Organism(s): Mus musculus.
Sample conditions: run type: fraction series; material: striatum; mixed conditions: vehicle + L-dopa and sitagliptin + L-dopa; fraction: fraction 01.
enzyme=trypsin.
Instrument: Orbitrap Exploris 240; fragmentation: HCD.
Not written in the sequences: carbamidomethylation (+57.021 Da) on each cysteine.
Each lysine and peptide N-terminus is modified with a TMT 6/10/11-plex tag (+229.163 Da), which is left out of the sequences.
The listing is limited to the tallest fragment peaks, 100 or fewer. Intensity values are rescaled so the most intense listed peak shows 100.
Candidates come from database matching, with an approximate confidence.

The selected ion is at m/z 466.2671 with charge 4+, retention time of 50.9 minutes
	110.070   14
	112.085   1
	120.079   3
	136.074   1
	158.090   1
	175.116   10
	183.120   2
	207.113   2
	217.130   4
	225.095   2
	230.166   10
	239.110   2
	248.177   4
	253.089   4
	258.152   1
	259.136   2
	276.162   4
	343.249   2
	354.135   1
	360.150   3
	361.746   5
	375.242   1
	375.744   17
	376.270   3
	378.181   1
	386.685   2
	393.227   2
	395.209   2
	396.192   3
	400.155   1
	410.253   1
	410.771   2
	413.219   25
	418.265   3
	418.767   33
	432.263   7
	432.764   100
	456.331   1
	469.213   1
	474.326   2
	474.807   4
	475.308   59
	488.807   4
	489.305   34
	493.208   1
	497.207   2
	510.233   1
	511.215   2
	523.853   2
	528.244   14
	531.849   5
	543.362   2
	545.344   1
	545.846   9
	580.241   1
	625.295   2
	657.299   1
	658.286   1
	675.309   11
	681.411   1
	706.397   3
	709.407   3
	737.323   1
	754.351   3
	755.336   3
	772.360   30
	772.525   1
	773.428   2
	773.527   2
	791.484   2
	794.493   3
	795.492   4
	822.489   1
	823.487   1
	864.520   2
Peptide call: YKNILPFDHTR
Confidence: 99%
Formula: C81[13C]8H138N20[15N]2O21; Monoisotopic mass: 1861.0616 Da; Mass error: -12.0 ppm; Intensity explained: 65%; Backbone bonds with an ion: 10 of 10; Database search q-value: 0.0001; Residues the ladder does not order: none
Peak annotations:
110.070  imm H
112.085  imm R-NH3
120.079  imm F
136.074  imm Y
158.090  y1-NH3
175.116  y1
207.113  y3++
225.095  internal DH-CO
230.166  whole tag
239.110  internal HT
253.089  internal DH
258.152  y2-H2O
259.136  y2-NH3
276.162  y2
354.135  internal DHT
360.150  internal PFD
375.744  b2++
386.685  y6++
393.227  b1
395.209  y3-H2O
396.192  y3-NH3
400.155  internal FDH
413.219  y3
432.764  b3++
489.305  b4++
497.207  internal PFDH
510.233  y4-H2O
511.215  y4-NH3
528.244  y4
545.846  b5++
657.299  y5-H2O
658.286  y5-NH3
675.309  y5
754.351  y6-H2O
755.336  y6-NH3
772.360  y6
864.520  b3